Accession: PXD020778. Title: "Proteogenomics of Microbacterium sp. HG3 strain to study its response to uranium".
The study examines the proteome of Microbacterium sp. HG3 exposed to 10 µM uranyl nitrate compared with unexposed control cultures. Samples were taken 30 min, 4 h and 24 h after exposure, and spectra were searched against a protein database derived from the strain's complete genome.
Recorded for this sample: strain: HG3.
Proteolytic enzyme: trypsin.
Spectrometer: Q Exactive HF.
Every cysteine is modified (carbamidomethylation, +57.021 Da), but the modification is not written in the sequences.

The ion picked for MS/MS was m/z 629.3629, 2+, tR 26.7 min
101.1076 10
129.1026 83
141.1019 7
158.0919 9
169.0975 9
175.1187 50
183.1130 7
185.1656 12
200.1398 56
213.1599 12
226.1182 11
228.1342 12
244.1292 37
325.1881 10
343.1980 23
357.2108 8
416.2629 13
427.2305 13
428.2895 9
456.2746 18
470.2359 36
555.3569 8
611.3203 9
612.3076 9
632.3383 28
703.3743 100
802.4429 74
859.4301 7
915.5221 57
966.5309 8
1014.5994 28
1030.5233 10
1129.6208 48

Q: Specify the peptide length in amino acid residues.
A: 12 amino acid residues.

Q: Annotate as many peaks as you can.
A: y1 +R 175.12 | y4 +VAA 416.26 | y6 +TD 632.34 | y7 +A 703.37 | y8 +V 802.44 | y9 +L 915.52 | y10 +V 1014.60 | y11 +D 1129.62 | b2 +KD 244.13 | b3 +V 343.20 | b5 +LV 555.36 | y1-NH3 158.09 | b2-H2O 226.12 | b3-H2O 325.19 | a1 101.11 | int. VL-CO 185.17 | int. VL 213.16

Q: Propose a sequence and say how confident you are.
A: KDVLVATDVAAR
Confidence in the match: confident
Could also be: -

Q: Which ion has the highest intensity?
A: The ion at m/z 703.3743 is y7, corresponding to the last 7 residues (ATDVAAR), charge 1+.

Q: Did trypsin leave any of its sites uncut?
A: 1 (after K1).

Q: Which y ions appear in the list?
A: y1, y4, y6, y7, y8, y9, y10 and y11.

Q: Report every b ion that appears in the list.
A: b2, b3 and b5.